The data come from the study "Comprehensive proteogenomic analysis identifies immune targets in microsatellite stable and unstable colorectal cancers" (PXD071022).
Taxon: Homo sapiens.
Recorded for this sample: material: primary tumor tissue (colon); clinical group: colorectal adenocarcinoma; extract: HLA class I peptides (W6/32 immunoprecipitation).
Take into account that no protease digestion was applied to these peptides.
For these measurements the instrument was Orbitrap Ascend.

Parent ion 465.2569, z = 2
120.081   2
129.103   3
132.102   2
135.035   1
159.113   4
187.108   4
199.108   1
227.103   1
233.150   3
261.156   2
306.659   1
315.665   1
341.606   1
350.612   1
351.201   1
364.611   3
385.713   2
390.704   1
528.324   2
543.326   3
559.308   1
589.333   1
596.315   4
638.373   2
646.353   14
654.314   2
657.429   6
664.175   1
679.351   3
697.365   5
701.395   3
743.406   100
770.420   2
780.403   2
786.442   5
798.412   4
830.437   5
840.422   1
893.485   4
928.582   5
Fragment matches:
132.102 → y(1)
159.113 → a(2)
187.108 → b(2)
233.150 → y(2)
390.704 → b(8)-H2O^2
589.333 → y(5)
646.353 → y(6)
679.351 → b(7)-H2O
697.365 → b(7)
743.406 → y(7)
770.420 → a(8)
780.403 → b(8)-H2O
798.412 → b(8)
830.437 → y(8)
Matches:
  VSPGERATL (99%)
Modified residues: none | Backbone bonds with an ion: 6 of 8 | Precursor neutral mass: 928.499 Da | Residues whose order the peaks leave open: E5-A7